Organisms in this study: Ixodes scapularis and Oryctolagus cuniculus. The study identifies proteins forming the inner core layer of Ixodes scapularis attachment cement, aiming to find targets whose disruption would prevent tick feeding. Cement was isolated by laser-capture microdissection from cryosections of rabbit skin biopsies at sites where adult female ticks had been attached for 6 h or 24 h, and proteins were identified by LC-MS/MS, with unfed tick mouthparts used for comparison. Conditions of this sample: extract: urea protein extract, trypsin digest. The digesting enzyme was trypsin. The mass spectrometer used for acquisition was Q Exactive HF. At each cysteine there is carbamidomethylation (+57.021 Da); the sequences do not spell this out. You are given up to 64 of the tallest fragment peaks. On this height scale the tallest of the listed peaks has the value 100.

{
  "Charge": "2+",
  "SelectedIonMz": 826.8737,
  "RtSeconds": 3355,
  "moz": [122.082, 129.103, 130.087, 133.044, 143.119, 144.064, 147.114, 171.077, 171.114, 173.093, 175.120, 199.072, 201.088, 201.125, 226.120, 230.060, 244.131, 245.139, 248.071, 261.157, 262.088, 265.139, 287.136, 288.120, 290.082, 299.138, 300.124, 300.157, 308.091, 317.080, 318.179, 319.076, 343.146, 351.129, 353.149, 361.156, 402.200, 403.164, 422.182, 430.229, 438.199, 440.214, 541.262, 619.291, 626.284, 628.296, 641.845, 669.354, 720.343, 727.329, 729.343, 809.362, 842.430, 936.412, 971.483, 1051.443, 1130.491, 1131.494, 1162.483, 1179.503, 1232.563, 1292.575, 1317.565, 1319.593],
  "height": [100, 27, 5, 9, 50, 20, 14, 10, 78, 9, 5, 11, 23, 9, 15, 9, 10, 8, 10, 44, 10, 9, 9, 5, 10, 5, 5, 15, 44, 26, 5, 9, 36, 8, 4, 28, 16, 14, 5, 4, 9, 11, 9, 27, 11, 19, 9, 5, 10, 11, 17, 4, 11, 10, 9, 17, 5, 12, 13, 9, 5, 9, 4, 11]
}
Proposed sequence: CSIIQDSETPTNCK
ID confidence: 0.98
Mods: only the fixed ones
Formula: C65H109N19O27S2
Monoisotopic mass: 1651.7182 Da
Backbone bonds with an ion: 9 of 13
From protein: Salivary lipocalin (8040434, B7QFD6)
Position in protein: 125-138
Organism: Ixodes scapularis
Measured neutral mass: 1651.733 Da
Stretches of unproven order: C1-S2, S7-E8, P10-T11, N12-C13
Annotation:
| m/z | ion |
|---|---|
| 147.11 | y1+ |
| 619.29 | y5+ |
| 720.34 | y6+ |
| 936.41 | y8+ |
| 1051.44 | y9+ |
| 1179.50 | y10+ |
| 248.07 | b2+ |
| 361.16 | b3+ |
| 1232.56 | b11+ |
| 129.10 | y1-H2O+ |
| 130.09 | y1-NH3+ |
| 1162.48 | y10-NH3+ |
| 230.06 | b2-H2O+ |
| 343.15 | b3-H2O+ |
| 133.04 | a1+ |
| 300.16 | internal TPT |